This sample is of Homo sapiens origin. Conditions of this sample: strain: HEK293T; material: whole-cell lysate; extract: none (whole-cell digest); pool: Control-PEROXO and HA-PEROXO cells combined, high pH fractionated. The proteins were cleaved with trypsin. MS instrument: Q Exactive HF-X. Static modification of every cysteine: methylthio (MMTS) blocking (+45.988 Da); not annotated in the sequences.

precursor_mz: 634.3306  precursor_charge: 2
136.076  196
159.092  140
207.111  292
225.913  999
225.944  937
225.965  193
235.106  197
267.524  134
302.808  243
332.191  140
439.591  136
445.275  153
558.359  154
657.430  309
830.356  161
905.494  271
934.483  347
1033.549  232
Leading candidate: AYQCVVLLQGK
Conf.: near certain, 99%
Not ruled out: none
Chemical formula: C56H94N14O15S2 | Mass error: +0.2 ppm | Intensity explained: 37% | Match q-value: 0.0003 | Protein match: Arginine--tRNA ligase, cytoplasmic (RARS1, P54136) | Protein positions: 290-300 | Residues the ladder does not order: A1-Y2, C4-V5, Q9-K11
Fragment matches:
332.191 → y3
445.275 → y4
558.359 → y5
657.430 → y6
905.494 → y8
1033.549 → y9
235.106 → b2
207.111 → a2
136.076 → immonium Y